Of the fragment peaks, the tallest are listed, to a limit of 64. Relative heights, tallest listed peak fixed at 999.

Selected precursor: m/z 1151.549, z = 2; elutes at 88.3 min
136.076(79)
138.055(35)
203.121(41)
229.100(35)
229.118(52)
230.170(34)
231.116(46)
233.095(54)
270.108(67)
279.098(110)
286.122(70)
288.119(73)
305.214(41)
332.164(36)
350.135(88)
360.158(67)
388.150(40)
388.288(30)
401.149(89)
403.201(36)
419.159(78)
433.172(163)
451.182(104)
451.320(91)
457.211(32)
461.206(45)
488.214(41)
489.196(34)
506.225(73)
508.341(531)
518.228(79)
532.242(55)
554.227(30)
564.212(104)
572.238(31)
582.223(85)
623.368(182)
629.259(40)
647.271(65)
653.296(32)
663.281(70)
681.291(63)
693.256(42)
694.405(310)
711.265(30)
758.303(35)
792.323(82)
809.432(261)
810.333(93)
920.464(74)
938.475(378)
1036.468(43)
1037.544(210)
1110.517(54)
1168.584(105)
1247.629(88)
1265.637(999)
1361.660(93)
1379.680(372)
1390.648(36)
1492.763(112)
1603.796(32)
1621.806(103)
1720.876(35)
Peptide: YDATMVEINPMVEDADGK(+304.21)
Confidence: 99%
Modified residues: a TMTpro tag on K18
Intensity explained: 86%
Cleavages seen: 16 of 17
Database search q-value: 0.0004
Observed mass: 2301.083 Da
Residues whose order the peaks leave open: Y1-D2
Labelled peaks:
1265.637: y9
508.341: y2
938.475: y6
1379.680: y10
694.405: y4
809.432: y5
1037.544: y7
623.368: y3
433.172: b4-H2O
1492.763: y11
279.098: b2
1168.584: y8
451.182: b4
564.212: b5-H2O
1621.806: y12
1361.660: y10-H2O
810.333: b7
451.320: y1
350.135: b3
1247.629: y9-H2O
582.223: b5
792.323: b7-H2O
136.076: imm(Y)
419.159: internal DATM
920.464: y6-H2O
288.119: internal DAT
663.281: b6-H2O
360.158: internal MVE
270.108: internal DAT-H2O
681.291: b6
233.095: internal TM
229.118: internal VE
231.116: internal MV
461.206: internal TMVE
305.214: tag ion
203.121: internal MV-CO
332.164: internal TMV
403.201: internal ATMV
229.100: internal PM
1720.876: y13
457.211: internal PMVE
653.296: a6
1603.796: y12-H2O
572.238: internal PMVED
554.227: a5

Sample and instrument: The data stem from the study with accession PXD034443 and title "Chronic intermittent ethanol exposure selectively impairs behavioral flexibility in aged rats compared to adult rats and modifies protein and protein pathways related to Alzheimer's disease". Source organism: Rattus norvegicus. Proteins were digested with trypsin. The peptides were measured on Q Exactive HF.